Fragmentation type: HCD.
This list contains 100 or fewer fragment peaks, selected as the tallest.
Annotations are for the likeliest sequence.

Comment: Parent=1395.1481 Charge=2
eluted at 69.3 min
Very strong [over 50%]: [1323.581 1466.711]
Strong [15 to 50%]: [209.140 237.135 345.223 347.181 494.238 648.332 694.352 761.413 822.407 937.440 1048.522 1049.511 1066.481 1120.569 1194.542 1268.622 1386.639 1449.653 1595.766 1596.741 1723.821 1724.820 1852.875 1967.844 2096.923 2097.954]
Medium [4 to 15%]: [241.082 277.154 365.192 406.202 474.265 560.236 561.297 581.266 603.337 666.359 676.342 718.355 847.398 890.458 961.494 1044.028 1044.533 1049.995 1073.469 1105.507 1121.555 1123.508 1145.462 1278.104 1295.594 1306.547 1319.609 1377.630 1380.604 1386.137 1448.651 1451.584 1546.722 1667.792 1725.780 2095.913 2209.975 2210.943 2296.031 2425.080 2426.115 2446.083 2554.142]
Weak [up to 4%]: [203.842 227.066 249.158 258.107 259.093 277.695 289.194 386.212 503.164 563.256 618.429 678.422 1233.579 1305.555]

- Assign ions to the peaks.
  y3+ +GIR 345.223; y4+ +E 474.265; y5+ +S 561.297; y6+ +S 648.332; y7+ +L 761.413; y8+ +E 890.458; y9+ +A 961.494; y10+ +S 1048.522; y12+ +GY 1268.622; y14+ +PT 1466.711; y15+ +E 1595.766; y17+ +GA 1723.821; y18+ +E 1852.875; y19+ +D 1967.844; y20+ +Q 2095.913; y22+ +SL 2296.031; y23+ +E 2425.080; b2+ +HV 237.135; b3+ +Q 365.192; b4+ +E 494.238; b5+ +S 581.266; b6+ +L 694.352; b7+ +Q 822.407; b8+ +D 937.440; b9+ +E 1066.481; b10+ +G 1123.508; b11+ +A 1194.542; b12+ +E 1323.581; b3-H2O+ 347.181; b5-H2O+ 563.256; b6-H2O+ 676.342; b10-H2O+ 1105.507; b12-H2O+ 1305.555; b12-NH3+ 1306.547; b21-H2O+ 2210.943; a2+ 209.140; a6+ 666.359; a12+ 1295.594; parent-H2O++ 1386.137; parent-NH3++ 1386.639; internal-QE 258.107; y17+ isotope 1724.820

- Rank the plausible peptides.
  1. HVQESLQDEGAEPTGYSAELSSEGIR | almost certain, 99%

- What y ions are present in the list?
  y3, y4, y5, y6, y7, y8, y9, y10, y12, y14, y15, y17, y18, y19, y20, y22 and y23.

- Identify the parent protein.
  Ezrin (EZR, P15311), residues 484 to 509.

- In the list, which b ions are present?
  b2, b3, b4, b5, b6, b7, b8, b9, b10, b11 and b12.